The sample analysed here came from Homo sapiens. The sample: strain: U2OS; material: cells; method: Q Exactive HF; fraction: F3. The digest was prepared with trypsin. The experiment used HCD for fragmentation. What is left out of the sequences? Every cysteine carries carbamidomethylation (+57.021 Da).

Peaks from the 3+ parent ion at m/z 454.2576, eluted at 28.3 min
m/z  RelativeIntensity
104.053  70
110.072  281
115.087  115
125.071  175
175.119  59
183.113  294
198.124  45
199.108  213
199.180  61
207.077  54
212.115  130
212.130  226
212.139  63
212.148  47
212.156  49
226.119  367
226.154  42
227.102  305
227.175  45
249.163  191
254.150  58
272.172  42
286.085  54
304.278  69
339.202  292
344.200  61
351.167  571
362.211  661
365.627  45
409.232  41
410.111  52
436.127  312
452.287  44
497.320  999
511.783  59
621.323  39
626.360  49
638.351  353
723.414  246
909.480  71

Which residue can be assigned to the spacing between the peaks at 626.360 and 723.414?
Observed 97.054, residue mass 97.053, matched to proline (P).

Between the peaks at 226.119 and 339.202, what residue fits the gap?
That is a gap of 113.083, so it matches leucine or isoleucine (L/I) (residue mass 113.084).

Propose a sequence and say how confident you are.
PQLIADPEPKPR
Confidence: 99%
Alternatives: none close

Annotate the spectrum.
y1 (175.119); y2 (272.172); y4 (497.320); y4(2+) (249.163); y5 (626.360); y6 (723.414); y6(2+) (362.211); y8 (909.480); y9(2+) (511.783); b2 (226.119); b3 (339.202); b4 (452.287); b6 (638.351); b6-17 (621.323); a2 (198.124); internal-PE-28 (199.108); internal-LI-28 (199.180); internal-PK (226.154); internal-PE (227.102); internal-LI (227.175)

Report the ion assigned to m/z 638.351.
That's b6 at m/z 638.351, in other words the first 6 residues (PQLIAD), charge 1+.

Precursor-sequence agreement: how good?
The calculated m/z equals 454.2576; accordingly, the error equals -0.1 ppm.